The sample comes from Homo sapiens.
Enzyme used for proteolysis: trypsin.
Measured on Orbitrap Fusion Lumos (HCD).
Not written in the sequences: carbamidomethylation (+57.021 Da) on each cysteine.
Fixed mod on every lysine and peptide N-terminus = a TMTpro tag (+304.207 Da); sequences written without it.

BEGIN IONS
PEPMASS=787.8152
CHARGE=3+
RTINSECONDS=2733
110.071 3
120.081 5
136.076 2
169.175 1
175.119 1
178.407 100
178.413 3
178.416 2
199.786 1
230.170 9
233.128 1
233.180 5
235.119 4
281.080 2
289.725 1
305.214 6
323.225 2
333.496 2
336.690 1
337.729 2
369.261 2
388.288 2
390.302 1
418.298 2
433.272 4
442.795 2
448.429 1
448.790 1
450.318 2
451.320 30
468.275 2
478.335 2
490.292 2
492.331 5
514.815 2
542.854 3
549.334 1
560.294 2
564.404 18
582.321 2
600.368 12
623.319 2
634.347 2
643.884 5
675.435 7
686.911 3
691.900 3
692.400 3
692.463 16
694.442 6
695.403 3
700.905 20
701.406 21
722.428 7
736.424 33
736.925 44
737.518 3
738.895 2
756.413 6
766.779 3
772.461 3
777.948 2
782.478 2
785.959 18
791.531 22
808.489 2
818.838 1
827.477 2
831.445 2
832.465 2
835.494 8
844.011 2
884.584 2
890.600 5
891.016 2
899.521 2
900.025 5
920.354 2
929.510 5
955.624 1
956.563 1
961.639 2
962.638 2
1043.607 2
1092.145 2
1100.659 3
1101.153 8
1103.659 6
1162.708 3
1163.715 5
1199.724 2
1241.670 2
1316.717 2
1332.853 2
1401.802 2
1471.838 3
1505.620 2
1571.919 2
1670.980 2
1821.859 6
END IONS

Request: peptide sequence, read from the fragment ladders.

Neutral mass 2360.424 Da (precursor m/z 787.8152, 3+).

Reading the y ions from the C-terminus, with water plus a proton (19.018) as the start:
y1 451.320: +432.302 = K(+304.21)
y2 564.404: +113.084 = L/I
y3 692.463: +128.059 = Q
y4 791.531: +99.068 = V
y5 890.600: +99.069 = V
y6 961.639: +71.039 = A
y8 1162.708: +201.069 = a mass that would fit N + S
Last y ion to whole peptide (MH+): 1198.72 = residues left unassigned

We read the b series from the N-terminus, starting from a proton (1.007):
b1 737.518: +736.511 = K(+304.21) with the terminal +304.21
b2 884.584: +147.066 = F
b ion 1199.724: +315.140 = a mass that would fit E + W
b ion 1471.838: +272.114 = residues left unassigned

These steps get as far as KF(315.140 Da)(201.069 Da)AVVQLK, leaving the gaps open. I and L are not distinguished.

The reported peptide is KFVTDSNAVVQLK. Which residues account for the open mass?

Gap 315.140 -> VTD (315.143)
Gap 201.069 -> SN (201.075)
The whole peptide comes to 2360.425 Da, against 2360.424 measured.

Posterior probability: 0.99
Annotated peaks: 451.320 y1, 564.404 y2, 692.463 y3, 791.531 y4, 890.600 y5, 961.639 y6, 1162.708 y8, 737.518 b1, 369.261 b1++, 884.584 b2, 442.795 b2++, 492.331 b3++, 542.854 b4++, 1199.724 b5, 600.368 b5++, 643.884 b6++, 700.905 b7++, 1471.838 b8, 736.424 b8++, 785.959 b9++, 835.494 b10++, 899.521 b11++, 675.435 y3-NH3, 691.900 b7-H2O++, 891.016 b11-NH3++, 120.081 imm(F), 305.214 whole tag, 692.400 b7-H2O++ 13C, 701.406 b7++ 13C, 736.925 b8++ 13C, 900.025 b11++ 13C, 962.638 y6 13C